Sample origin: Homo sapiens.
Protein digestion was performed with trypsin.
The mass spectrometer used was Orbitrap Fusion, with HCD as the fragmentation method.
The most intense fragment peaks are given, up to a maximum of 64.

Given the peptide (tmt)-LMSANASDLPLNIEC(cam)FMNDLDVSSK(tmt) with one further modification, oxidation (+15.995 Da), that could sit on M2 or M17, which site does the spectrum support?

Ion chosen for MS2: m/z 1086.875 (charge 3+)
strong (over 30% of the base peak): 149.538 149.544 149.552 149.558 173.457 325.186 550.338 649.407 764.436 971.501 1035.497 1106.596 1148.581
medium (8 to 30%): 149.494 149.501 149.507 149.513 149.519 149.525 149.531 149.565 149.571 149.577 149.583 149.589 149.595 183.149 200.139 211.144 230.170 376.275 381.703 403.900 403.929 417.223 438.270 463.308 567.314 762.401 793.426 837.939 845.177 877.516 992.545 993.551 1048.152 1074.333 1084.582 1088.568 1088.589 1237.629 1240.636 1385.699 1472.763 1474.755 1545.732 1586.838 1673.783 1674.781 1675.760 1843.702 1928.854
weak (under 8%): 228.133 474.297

M2 bears the modification, and the peptide is (tmt)-LM(ox)SANASDLPLNIEC(cam)FMNDLDVSSK(tmt). Ion(s) b5 at 762.401, b8 at 1035.497 and b9 at 1148.581: match for M2, no match for M17.

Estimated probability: 99%
Assignments: whole tag (230.170); int(PLN) (325.186); y1 (376.275); int(LPLN) (438.270); y2 (463.308); y3 (550.338); int(PLNIE) (567.314); y4 (649.407); b5 (762.401); y5 (764.436); y6 (877.516); b8-CH4SO (971.501); y7 (992.545); b8 (1035.497); b9-CH4SO (1084.582); y8 (1106.596); b9 (1148.581); y9 (1237.629); b12 (1472.763); y12 (1673.783)